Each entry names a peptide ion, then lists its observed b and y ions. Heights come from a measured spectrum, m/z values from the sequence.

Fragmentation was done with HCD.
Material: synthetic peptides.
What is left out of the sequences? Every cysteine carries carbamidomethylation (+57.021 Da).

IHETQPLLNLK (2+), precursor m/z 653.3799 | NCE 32
147.113	13	y1+
251.150	100	b2+
260.197	11	y2+
353.680	6	b6++
374.240	20	y3+
380.193	40	b3+
466.764	1	b8++
481.241	5	b4+
487.324	11	y4+
523.785	2	b9++
596.838	89	y10++
600.408	2	y5+
609.299	19	b5+
697.461	51	y6+
706.352	4	b6+
819.436	10	b7+
825.519	4	y7+
926.567	32	y8+
932.520	5	b8+
1046.563	8	b9+
1055.609	65	y9+
1159.647	2	b10+
1192.668	1	y10+

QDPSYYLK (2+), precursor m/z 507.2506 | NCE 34
147.113	49	y1+
244.093	26	b2+
260.197	36	y2+
341.146	1	b3+
385.708	76	y6++
423.260	36	y3+
443.221	2	y7++
586.324	27	y4+
591.241	1	b5+
673.356	59	y5+
754.304	1	b6+
770.408	100	y6+
867.388	1	b7+
885.435	6	y7+

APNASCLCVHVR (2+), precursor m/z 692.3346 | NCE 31
169.097	16	b2+
175.119	21	y1+
274.187	13	y2+
283.140	38	b3+
354.177	19	b4+
411.246	33	y3+
441.209	6	b5+
472.234	2	y7++
510.315	12	y4+
515.750	7	y8++
551.268	8	y9++
608.290	12	y10++
656.816	93	y11++
670.345	43	y5+
714.324	3	b7+
783.429	30	y6+
874.355	2	b8+
943.460	58	y7+
1030.492	100	y8+
1101.529	56	y9+
1110.482	2	b10+
1215.572	57	y10+

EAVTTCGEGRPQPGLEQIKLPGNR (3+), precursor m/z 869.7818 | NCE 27
175.119	5	y1+
201.087	36	b2+
300.155	17	b3+
346.183	3	y3+
399.253	3	y7++
401.203	8	b4+
443.236	33	y4+
463.283	6	y8++
527.804	7	y9++
556.320	21	y5+
584.346	4	y10++
661.383	22	y12++
662.281	3	b6+
684.415	24	y6+
773.939	7	y14++
777.372	5	b15++
797.499	15	y7+
880.500	23	y16++
905.923	4	b17++
925.558	11	y8+
945.021	5	y17++
973.532	41	y18++
1053.547	62	y19++
1061.468	11	b10+
1083.055	10	b20++
1104.071	72	y20++
1154.595	100	y21++
1204.129	21	y22++
1224.706	4	y11+
1239.648	3	y23++
1286.579	10	b12+
1321.759	10	y12+
1682.780	3	b16+

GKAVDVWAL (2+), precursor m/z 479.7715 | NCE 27
132.102	100	y1+
186.124	10	b2+
203.139	74	y2+
257.161	4	b3+
285.666	1	b6++
356.229	22	b4+
378.706	16	b7++
389.218	14	y3+
414.224	11	b8++
471.256	19	b5+
488.287	1	y4+
570.325	54	b6+
702.382	1	y6+
756.404	64	b7+
827.441	61	b8+